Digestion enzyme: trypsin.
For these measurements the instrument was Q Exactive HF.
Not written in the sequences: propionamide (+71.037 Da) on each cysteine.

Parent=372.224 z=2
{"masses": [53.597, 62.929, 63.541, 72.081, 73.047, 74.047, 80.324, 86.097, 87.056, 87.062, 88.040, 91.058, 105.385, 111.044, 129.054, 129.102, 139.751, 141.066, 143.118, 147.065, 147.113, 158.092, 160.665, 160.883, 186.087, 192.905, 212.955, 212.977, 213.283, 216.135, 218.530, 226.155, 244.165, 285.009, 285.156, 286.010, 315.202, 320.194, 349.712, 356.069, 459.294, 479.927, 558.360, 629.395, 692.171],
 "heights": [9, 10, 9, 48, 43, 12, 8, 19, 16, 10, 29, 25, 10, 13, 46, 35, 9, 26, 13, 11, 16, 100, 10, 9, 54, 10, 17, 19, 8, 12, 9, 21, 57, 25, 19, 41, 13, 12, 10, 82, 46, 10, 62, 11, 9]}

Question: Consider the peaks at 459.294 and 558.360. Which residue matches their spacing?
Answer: The two peaks differ by 99.066; this matches valine (V), residue mass 99.068.

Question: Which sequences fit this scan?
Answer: NAVSKPK (98%)

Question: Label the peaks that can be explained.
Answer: 72.081 Imm-V; 87.056 a1; 129.102 y1-18; 147.113 y1; 158.092 a2; 186.087 b2; 216.135 internal SK; 226.155 y2-18; 244.165 y2; 285.156 b3; 315.202 y6(2+); 459.294 y4; 558.360 y5; 629.395 y6

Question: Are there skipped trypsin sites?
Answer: Missed sites: 0.

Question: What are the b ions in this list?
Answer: b2 and b3.

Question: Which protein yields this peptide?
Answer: Ig-like domain-containing protein (G5E5T5), residues 371 to 377 (not unique: other genes encoding it, 3).